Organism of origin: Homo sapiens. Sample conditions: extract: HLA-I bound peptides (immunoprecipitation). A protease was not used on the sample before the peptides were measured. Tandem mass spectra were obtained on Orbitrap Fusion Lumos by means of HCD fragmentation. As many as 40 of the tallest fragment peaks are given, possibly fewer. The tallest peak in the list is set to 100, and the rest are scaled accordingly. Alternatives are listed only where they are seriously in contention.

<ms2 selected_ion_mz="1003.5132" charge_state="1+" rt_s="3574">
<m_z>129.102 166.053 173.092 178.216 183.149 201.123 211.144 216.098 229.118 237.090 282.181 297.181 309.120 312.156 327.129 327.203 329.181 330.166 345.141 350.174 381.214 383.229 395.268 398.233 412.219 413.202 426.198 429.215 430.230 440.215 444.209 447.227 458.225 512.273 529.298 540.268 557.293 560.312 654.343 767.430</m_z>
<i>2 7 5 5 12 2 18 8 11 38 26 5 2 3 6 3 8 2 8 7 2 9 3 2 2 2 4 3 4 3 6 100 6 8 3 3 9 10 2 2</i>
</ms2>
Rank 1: VETNLPLAM[Oxidation] (prob. 99%)
Monoisotopic mass: 1002.5056 Da; Precursor error: +0.3 ppm; Share of listed intensity explained: 88%; Backbone bonds with an ion: 7 of 8; From protein: Transportin-3 (TNPO3, Q9Y5L0); Species: Homo sapiens; Residues whose order the peaks leave open: V1-E2
Identified fragments: 166.053 y1 | 173.092 y2-CH4SO | 183.149 internal LP-CO | 201.123 a2 | 211.144 internal LP | 216.098 internal TN | 229.118 b2 | 237.090 y2 | 282.181 internal PLA | 327.129 internal ETN-H2O | 329.181 internal TNL | 330.166 b3 | 345.141 internal ETN | 350.174 y3 | 383.229 y4-CH4SO | 395.268 internal LPLA | 426.198 b4-H2O | 429.215 y4-H2O | 444.209 b4 | 447.227 y4 | 458.225 internal ETNL | 529.298 a5 | 540.268 b5-NH3 | 557.293 b5 | 560.312 y5 | 654.343 b6 | 767.430 b7